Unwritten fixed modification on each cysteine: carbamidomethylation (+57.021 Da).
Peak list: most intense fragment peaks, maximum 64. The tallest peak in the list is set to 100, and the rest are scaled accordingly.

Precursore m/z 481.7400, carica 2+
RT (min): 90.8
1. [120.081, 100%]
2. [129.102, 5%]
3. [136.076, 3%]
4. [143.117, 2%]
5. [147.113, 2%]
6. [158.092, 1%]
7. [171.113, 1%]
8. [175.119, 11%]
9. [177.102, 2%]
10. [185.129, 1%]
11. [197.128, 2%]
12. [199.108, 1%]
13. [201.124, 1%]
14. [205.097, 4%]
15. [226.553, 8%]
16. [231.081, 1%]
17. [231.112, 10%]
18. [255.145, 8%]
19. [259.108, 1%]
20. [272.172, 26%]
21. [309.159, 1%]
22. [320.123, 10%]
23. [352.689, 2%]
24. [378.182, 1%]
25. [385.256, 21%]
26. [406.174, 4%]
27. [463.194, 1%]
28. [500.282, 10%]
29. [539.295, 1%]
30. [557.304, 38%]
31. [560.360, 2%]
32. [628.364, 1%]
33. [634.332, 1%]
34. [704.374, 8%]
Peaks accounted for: 175.119 = y1, 272.172 = y2, 385.256 = y3, 500.282 = y4, 557.304 = y5, 704.374 = y6, 352.689 = y6 2+, 259.108 = b2, 406.174 = b3, 463.194 = b4, 158.092 = y1-NH3, 255.145 = y2-NH3, 539.295 = y5-H2O, 231.112 = a2, 378.182 = a3, 177.102 = int FG-CO, 205.097 = int FG, 320.123 = int FGD, 120.081 = F immonium
Candidates, best first:
1. (-17.03)-QFFGDIPR (prob. 99%)
Mods: cyclisation to pyroglutamate on the N-terminus | Elemental formula: C46H63N11O12 | Matched intensity: 89% | Bond coverage: 6 of 7 | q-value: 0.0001 | Organism: Fervidobacterium pennivorans | Order not fixed by the main ion series: Q1-F2

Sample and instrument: The sample was prepared from Fervidobacterium pennivorans DSM 9078. The sample: strain: DSM 9078; genome: CP003260. Proteins were proteolysed with trypsin. The measurements were made on Orbitrap Exploris 480.